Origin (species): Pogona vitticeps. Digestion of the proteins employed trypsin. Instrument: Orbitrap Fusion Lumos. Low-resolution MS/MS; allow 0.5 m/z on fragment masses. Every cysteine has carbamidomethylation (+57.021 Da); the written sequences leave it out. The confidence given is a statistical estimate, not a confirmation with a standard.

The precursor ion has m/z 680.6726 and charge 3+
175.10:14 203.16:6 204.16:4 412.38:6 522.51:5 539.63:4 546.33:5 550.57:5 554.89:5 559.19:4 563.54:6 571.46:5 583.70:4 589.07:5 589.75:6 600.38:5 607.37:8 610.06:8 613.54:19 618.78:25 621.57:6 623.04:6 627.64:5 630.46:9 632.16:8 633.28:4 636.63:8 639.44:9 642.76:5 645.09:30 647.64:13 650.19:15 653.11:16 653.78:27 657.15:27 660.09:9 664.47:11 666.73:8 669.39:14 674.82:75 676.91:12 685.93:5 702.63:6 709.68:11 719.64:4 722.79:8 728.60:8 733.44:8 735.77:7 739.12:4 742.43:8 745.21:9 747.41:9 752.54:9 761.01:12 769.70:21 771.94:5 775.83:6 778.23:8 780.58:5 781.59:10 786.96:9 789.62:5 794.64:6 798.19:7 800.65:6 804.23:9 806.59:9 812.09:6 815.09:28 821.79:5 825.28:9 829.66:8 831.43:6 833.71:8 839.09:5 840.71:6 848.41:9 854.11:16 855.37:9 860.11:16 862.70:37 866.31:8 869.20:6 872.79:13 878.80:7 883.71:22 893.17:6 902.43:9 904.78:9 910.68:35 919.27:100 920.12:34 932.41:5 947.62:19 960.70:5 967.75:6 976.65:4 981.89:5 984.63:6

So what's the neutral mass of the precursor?
Neutral mass: 2038.996 Da; formula: (m/z − 1.00728) × 3.

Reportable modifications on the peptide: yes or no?
Nope.

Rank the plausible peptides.
1. AMNGESVDGRQIRVDHAGK (99%)

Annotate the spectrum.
[(175.10, "a(2)"), (203.16, "b(2)"), (618.78, "y(11) 2+"), (657.15, "y(18) 3+"), (674.82, "p-H2O 3+"), (769.70, "y(14) 2+"), (804.23, "b(8)"), (815.09, "b(15) 2+"), (862.70, "y(16) 2+"), (883.71, "b(16) 2+"), (919.27, "b(17) 2+ or y(17) 2+"), (947.62, "b(18) 2+")]

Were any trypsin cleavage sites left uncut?
2, namely after R10 and R13.

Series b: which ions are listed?
b2, b8, b15, b16 and b18.

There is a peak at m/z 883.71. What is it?
m/z 883.71, ion b(16) 2+, the first 16 residues (AMNGESVDGRQIRVDH), charge 2+.